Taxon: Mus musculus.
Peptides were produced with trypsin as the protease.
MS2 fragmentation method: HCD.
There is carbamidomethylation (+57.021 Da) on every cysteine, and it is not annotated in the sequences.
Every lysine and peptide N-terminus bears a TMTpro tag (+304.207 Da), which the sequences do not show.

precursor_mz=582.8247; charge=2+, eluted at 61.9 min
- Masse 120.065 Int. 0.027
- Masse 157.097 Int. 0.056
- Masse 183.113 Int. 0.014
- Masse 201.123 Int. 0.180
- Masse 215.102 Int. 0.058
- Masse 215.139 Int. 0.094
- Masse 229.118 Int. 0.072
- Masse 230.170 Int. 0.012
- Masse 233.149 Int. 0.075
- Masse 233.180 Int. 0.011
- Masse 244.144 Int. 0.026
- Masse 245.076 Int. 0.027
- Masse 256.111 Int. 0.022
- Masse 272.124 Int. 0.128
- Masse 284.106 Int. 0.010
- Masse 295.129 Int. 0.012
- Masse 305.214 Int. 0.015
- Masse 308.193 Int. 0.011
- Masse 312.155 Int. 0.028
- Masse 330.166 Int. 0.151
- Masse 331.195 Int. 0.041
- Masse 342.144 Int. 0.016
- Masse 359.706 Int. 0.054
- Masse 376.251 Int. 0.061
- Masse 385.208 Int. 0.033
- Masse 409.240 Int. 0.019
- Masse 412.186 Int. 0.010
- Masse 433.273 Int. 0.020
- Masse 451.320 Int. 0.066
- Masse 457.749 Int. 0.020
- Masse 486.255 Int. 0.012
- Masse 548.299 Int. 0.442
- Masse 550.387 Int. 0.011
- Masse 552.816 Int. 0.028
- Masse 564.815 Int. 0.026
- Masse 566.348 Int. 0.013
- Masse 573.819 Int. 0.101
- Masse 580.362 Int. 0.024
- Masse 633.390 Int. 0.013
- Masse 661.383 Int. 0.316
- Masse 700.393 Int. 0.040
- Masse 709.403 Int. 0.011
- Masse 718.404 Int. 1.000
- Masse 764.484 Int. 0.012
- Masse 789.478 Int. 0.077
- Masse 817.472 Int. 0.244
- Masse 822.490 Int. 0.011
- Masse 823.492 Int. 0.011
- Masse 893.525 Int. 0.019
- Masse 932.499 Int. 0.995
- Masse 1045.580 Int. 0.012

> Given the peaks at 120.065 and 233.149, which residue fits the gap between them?
Between the peaks lies a gap of 113.084, matching leucine or isoleucine (L/I), for which the residue mass is 113.084.

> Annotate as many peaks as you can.
y1 at 120.065 | y2 at 233.149 | b1 at 376.251 | b2 at 433.273 | b3 at 548.299 | b4 at 661.383 | b5 at 718.404 | b6 at 817.472 | b7 at 932.499 | b8 at 1045.580 | y2-H2O at 215.139 | y3-H2O at 330.166 | y5-H2O at 486.255 | b5-H2O at 700.393 | a4 at 633.390 | a6 at 789.478 | prec-H2O^2+ at 573.819 | GV internal at 157.097 | DL-CO internal at 201.123 | VD internal at 215.102 | DL internal at 229.118 | GVD internal at 272.124 | DLGV internal at 385.208 | intact tag at 305.214

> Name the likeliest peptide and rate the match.
AGDLGVDLT (confidence 0.99)

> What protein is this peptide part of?
Electron transfer flavoprotein subunit beta (Etfb, Q9DCW4), residues 211 to 219.

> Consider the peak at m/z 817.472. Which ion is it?
At m/z 817.472: b6, corresponding to the first 6 residues (AGDLGV), charge 1+.

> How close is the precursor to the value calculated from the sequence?
Calc. m/z 582.8252, error -0.9 ppm.